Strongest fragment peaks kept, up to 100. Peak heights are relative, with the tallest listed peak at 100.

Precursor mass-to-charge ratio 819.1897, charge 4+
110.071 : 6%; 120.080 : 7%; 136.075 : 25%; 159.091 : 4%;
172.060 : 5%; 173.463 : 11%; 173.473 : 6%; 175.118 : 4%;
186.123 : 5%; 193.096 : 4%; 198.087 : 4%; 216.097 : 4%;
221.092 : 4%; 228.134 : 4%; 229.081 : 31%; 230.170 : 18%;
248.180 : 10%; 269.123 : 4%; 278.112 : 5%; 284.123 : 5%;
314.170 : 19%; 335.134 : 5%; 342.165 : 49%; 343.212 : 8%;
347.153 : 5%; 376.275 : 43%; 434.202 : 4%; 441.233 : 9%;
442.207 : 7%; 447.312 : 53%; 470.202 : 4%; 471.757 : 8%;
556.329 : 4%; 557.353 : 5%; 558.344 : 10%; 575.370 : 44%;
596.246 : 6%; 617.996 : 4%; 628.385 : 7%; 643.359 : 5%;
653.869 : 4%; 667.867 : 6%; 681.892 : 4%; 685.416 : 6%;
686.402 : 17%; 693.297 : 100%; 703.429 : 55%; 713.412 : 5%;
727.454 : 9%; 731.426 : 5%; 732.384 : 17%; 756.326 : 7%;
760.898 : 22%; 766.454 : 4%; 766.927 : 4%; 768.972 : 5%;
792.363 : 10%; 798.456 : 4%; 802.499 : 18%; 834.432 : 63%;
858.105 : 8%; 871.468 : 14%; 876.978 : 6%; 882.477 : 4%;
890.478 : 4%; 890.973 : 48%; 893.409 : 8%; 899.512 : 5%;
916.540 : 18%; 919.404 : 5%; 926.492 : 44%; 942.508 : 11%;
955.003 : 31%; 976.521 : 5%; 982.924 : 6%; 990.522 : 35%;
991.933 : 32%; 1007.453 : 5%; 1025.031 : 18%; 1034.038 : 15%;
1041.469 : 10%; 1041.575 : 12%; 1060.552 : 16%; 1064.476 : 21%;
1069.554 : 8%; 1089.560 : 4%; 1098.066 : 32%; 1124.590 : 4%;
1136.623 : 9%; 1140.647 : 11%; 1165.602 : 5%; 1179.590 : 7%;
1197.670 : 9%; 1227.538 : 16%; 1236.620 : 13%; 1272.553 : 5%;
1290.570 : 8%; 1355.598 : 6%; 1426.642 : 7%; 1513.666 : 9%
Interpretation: [+229.1629]-GPTASLDAVVGHEGFLAGASAGYNVQQAK[+229.1629]
Certainty: 0.90
Elemental formula: C139[13C]8H231N37[15N]2O45 | Calculated monoisotopic mass: 3272.7195 Da | Precursor error: +3.1 ppm | From protein: Mitochondrial outer membrane protein porin (CTHT_0063120, G0SEB1) | Taxon: Chaetomium thermophilum | Observed mass: 3272.730 Da
Assignments: H immonium 110.071; F immonium 120.080; Y immonium 136.075; GY-CO internal 193.096; GAS-H2O internal 198.087; GAS internal 216.097; GY internal 221.092; VQ internal 228.134; cleaved tag 230.170; YN internal 278.112; GYN internal 335.134; y1 376.275; GYNV internal 434.202; y2 447.312; b4 556.329; y3-NH3 558.344; y3 575.370; b5 643.359; b12++ 667.867; y4-H2O 685.416; y4-NH3 686.402; y4 703.429; b13++ 732.384; b14++ 760.898; y5 802.499; b15++ 834.432; b7 871.468; b16++ 890.973; y6-NH3 899.512; y6 916.540; b17++ 926.492; b8 942.508; b18++ 955.003; b19++ 990.522; b20-H2O++ 1025.031; b20++ 1034.038; b9 1041.575; b21-H2O++ 1060.552; b21++ 1069.554; b22++ 1098.066; y8 1136.623; b10 1140.647; b23++ 1179.590; b11 1197.670; b24++ 1236.620

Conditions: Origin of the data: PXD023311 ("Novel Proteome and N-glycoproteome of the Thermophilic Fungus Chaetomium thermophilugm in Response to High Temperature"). Sample organism: Thermochaetoides thermophila. The digesting enzyme was trypsin. Recorded with HCD fragmentation (instrument: Q Exactive Plus).